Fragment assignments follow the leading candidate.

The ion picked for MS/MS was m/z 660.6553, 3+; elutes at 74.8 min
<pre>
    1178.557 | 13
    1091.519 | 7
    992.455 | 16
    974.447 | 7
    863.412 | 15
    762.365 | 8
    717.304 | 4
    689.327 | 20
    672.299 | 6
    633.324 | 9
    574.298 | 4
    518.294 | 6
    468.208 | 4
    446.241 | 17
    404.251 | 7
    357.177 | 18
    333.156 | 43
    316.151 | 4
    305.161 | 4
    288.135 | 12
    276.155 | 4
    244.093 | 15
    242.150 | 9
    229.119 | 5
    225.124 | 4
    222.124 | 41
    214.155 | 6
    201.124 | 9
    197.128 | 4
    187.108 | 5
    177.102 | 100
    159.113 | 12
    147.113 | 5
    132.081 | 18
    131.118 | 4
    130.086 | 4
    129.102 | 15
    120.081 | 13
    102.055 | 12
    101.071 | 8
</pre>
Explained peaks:
147.113: y1 +K
276.155: y2 +E
404.251: y3 +K
518.294: y4 +N
633.324: y5 +D
762.365: y6 +E
863.412: y7 +T
992.455: y8 +E
1091.519: y9 +V
1178.557: y10 +S
333.156: b2 +[Carbamidomethyl]-FQ
446.241: b3 +I
574.298: b4 +Q
689.327: b5 +D
129.102: y1-18
130.086: y1-17
974.447: y8-18
672.299: b5-17
177.102: a1
305.161: a2
159.113: int. SV-28
187.108: int. SV
201.124: int. IS
214.155: int. QI-28
229.119: int. DI
242.150: int. QI
244.093: int. QD
316.151: int. DIS
357.177: int. IQD
101.071: Q immonium
102.055: E immonium
120.081: F immonium
Top hit: [Carbamidomethyl]-FQIQDISVETEDNKEK [75%] / something unlisted [25%]

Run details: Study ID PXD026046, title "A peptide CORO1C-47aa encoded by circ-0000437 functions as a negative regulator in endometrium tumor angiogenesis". Material from Homo sapiens was analysed. Experimental condition: strain: Ishikawa; material: cells; treatment: anti-HA immunoprecipitation. Proteolysis was carried out with trypsin. Which instrument and fragmentation? LTQ Orbitrap Elite and HCD.